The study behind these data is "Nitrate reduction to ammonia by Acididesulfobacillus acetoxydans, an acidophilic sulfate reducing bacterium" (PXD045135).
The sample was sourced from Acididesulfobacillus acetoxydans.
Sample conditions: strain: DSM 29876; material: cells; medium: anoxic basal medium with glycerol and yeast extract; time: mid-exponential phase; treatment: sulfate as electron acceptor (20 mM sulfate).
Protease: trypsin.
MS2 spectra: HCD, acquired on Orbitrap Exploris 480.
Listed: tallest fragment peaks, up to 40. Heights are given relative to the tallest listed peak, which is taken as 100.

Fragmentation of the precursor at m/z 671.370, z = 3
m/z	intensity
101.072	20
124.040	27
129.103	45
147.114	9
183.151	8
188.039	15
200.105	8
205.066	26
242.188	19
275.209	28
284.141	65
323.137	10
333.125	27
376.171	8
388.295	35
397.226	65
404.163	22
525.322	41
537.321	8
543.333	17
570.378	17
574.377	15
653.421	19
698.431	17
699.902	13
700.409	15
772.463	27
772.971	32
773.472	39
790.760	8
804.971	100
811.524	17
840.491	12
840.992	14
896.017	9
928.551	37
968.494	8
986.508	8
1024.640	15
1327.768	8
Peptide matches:
#1 GM[Oxidation]QAPLAGM[Oxidation]VNVLQGPIRK: secure
Mods: oxidation on M2 and oxidation on M9; Bonds covered: 10 of 18; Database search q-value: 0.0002; From protein: Large ribosomal subunit protein uL10 (rplJ, A0A8S0WWA0); Position in protein: 140-158; Order taken from the database: G1-M2, P5-L6, G8-V10, N11-V12, G15-R18
Fragment matches: 147.114 -> y1, 570.378 -> y5, 698.431 -> y6, 811.524 -> y7, 1024.640 -> y9, 1327.768 -> y12, 699.902 -> y13^2, 804.971 -> y15^2, 840.491 -> y16^2, 205.066 -> b2, 333.125 -> b3, 404.163 -> b4, 129.103 -> y1-H2O, 772.971 -> y15-CH4SO^2, 896.017 -> y17-NH3^2, 101.072 -> immonium Q, 700.409 -> y13^2+i, 773.472 -> y15-CH4SO^2+i, 840.992 -> y16^2+i